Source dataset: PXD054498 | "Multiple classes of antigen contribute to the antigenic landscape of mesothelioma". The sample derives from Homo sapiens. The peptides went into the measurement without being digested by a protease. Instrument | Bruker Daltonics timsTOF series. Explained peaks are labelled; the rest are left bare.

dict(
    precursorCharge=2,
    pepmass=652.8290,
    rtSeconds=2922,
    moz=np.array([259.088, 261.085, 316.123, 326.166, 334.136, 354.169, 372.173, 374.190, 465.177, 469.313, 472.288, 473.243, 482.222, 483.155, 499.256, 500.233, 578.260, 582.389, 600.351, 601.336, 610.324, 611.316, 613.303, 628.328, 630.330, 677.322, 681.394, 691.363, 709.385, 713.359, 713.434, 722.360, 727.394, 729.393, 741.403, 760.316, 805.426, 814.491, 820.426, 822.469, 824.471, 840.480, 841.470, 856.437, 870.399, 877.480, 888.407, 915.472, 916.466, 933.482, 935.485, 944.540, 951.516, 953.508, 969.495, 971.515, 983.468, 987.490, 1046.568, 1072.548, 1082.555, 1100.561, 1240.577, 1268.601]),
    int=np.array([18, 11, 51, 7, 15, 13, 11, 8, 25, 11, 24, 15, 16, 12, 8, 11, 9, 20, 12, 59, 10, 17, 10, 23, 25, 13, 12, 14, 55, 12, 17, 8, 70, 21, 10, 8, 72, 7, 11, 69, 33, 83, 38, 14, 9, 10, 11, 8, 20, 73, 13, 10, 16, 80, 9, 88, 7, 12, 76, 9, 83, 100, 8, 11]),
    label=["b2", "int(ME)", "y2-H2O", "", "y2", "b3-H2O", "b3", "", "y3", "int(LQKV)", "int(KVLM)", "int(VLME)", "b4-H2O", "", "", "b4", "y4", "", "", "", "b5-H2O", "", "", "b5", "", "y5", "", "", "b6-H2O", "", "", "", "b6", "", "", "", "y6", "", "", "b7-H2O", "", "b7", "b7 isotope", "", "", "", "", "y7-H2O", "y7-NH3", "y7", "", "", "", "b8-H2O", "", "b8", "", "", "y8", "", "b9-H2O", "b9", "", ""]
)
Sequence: EELQKVLMEW
Confidence in the match: 0.99
Lower-ranked matches: nothing close
Error: -3.7 ppm
Share of listed intensity explained: 72%
Backbone bonds with an ion: 8 of 9
Protein match: Gamma-parvin (PARVG, Q9HBI0)
Residues: 44-53
Species: Homo sapiens
Residues the ladder does not order: none